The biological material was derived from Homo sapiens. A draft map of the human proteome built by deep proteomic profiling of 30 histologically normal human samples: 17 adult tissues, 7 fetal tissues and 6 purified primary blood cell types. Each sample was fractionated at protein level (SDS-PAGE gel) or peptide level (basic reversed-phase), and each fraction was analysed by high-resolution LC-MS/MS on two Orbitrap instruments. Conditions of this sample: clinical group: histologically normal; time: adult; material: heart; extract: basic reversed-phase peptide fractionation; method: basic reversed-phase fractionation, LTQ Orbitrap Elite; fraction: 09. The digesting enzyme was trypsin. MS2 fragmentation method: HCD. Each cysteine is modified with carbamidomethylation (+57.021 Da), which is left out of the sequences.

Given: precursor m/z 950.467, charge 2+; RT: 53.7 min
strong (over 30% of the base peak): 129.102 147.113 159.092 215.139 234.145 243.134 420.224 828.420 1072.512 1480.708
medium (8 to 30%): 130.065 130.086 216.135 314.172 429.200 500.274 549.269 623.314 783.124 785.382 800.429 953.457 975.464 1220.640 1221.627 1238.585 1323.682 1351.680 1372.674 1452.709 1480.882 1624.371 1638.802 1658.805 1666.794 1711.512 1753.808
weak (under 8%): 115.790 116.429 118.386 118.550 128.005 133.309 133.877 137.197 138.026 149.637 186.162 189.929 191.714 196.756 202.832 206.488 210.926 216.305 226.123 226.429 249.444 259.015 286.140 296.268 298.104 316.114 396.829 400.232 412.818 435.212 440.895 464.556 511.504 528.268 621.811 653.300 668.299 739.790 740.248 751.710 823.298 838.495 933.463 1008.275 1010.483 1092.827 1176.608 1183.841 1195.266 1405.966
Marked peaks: {"y1+ +K": 147.113, "y2+ +S": 234.145, "y3+ +W": 420.224, "y4+ +E": 549.269, "y8+": 975.464, "y9+ +P": 1072.512, "y12+ +SGR": 1372.674, "b2+ +LE": 243.134, "b3+ +A": 314.172, "b4+ +D": 429.200, "b5+ +V": 528.268, "b8+ +SGR": 828.420, "b12+": 1220.640, "b13+ +M": 1351.680, "b14+ +E": 1480.708, "b15+ +W": 1666.794, "b16+ +S": 1753.808, "y1-H2O+": 129.102, "y1-NH3+": 130.086, "y2-H2O+": 216.135, "y14-NH3++": 785.382, "a2+": 215.139, "a5+": 500.274, "a8+": 800.429, "a13+": 1323.682, "a15+": 1638.802, "ADV internal": 286.140, "EAD-H2O internal": 298.104, "EAD internal": 316.114, "VSGR internal": 400.232, "PPPTME internal": 653.300, "W immonium": 159.092}
Candidate: LEADVSGRPPPTMEWSK
Estimated probability: 99%
Chemical formula: C83H130N22O27S | Calculated monoisotopic mass: 1898.9196 Da | Intensity explained: 67% | From protein: Titin (TTN, Q8WZ42) | Protein's organism: Homo sapiens | Observed mass: 1898.919 Da